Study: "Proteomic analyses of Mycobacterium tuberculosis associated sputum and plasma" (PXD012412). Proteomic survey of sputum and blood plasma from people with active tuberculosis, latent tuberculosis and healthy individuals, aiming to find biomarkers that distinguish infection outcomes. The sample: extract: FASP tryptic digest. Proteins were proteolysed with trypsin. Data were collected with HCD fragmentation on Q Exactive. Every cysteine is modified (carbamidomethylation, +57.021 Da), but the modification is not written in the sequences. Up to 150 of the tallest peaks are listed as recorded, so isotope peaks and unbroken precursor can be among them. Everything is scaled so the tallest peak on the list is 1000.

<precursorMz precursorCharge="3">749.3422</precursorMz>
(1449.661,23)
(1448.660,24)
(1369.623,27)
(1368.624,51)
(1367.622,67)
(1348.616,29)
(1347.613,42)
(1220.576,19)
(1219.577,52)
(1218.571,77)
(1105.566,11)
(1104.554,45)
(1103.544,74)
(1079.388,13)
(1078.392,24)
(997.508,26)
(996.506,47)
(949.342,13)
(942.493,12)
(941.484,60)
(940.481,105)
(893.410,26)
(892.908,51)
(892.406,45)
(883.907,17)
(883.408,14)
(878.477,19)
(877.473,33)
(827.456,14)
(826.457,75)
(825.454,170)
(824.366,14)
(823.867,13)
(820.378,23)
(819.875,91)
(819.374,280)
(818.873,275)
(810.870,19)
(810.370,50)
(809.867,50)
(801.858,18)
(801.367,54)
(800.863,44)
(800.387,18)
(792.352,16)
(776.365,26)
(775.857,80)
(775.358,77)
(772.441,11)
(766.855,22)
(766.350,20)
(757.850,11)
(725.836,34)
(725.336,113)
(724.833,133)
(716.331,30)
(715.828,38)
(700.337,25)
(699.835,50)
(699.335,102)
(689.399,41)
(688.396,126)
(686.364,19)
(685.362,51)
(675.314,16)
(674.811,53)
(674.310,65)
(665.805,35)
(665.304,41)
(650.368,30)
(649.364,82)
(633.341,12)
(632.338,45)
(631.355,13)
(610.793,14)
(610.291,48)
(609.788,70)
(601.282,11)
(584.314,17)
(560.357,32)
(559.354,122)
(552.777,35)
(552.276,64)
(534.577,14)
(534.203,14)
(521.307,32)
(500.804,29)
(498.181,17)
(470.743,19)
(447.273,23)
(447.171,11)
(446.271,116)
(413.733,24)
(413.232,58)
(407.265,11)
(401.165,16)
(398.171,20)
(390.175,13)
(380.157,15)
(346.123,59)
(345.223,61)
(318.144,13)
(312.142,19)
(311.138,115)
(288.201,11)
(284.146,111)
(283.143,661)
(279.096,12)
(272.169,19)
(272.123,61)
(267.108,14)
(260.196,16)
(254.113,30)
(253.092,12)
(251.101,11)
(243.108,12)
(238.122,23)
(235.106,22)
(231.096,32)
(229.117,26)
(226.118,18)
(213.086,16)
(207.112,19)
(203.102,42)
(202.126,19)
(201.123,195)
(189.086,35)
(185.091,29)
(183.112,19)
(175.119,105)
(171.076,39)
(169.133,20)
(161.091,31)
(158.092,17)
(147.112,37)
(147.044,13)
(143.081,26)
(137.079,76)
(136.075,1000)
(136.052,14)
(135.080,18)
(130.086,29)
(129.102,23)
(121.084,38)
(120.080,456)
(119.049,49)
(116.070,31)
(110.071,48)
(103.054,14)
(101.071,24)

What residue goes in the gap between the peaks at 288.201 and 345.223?
The gap comes to 57.022. The residue that fits is glycine (G), residue mass 57.021.

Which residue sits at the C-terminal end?
The residue is arginine (R).

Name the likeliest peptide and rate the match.
  GGGKYFSTTEDYDHEITGLR | 0.90

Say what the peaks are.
[(175.119, "y1"), (288.201, "y2"), (345.223, "y3"), (446.271, "y4"), (559.354, "y5"), (688.396, "y6"), (825.454, "y7"), (413.232, "y7++"), (940.481, "y8"), (470.743, "y8++"), (1103.544, "y9"), (552.276, "y9++"), (1218.571, "y10"), (609.788, "y10++"), (1347.613, "y11"), (674.310, "y11++"), (1448.660, "y12"), (724.833, "y12++"), (775.358, "y13++"), (818.873, "y14++"), (892.406, "y15++"), (158.092, "y1-NH3"), (601.282, "y10-NH3++"), (665.304, "y11-H2O++"), (715.828, "y12-H2O++"), (766.350, "y13-H2O++"), (809.867, "y14-H2O++"), (883.408, "y15-H2O++"), (161.091, "internal ST-CO"), (171.076, "internal ST-H2O"), (185.091, "internal TT-H2O"), (189.086, "internal ST"), (203.102, "internal TT"), (207.112, "internal FS-CO"), (213.086, "internal TE-H2O"), (231.096, "internal TE"), (235.106, "internal FS"), (251.101, "internal DY-CO"), (253.092, "internal DH"), (267.108, "internal HE"), (279.096, "internal DY"), (283.143, "internal YF-CO"), (311.138, "internal YF"), (346.123, "internal TED"), (380.157, "internal YFS-H2O"), (398.171, "internal YFS"), (447.171, "internal TTED"), (110.071, "imm H"), (120.080, "imm F"), (136.075, "imm Y"), (121.084, "imm F M+1"), (137.079, "imm Y M+1"), (284.146, "internal YF-CO M+1"), (312.142, "internal YF M+1"), (413.733, "y7++ M+1"), (447.273, "y4 M+1"), (552.777, "y9++ M+1"), (560.357, "y5 M+1"), (610.291, "y10++ M+1"), (610.793, "y10++ M+2"), (665.805, "y11-H2O++ M+1"), (674.811, "y11++ M+1"), (675.314, "y11++ M+2"), (689.399, "y6 M+1"), (716.331, "y12-H2O++ M+1"), (725.336, "y12++ M+1"), (725.836, "y12++ M+2"), (766.855, "y13-H2O++ M+1"), (775.857, "y13++ M+1"), (776.365, "y13++ M+2"), (810.370, "y14-H2O++ M+1"), (810.870, "y14-H2O++ M+2"), (819.374, "y14++ M+1"), (819.875, "y14++ M+2"), (820.378, "y14++ M+3"), (826.457, "y7 M+1"), (827.456, "y7 M+2"), (883.907, "y15-H2O++ M+1"), (892.908, "y15++ M+1"), (893.410, "y15++ M+2"), (941.484, "y8 M+1"), (942.493, "y8 M+2"), (1104.554, "y9 M+1"), (1105.566, "y9 M+2"), (1219.577, "y10 M+1"), (1220.576, "y10 M+2"), (1348.616, "y11 M+1"), (1449.661, "y12 M+1")]

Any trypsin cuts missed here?
Missed sites: 1, after K4.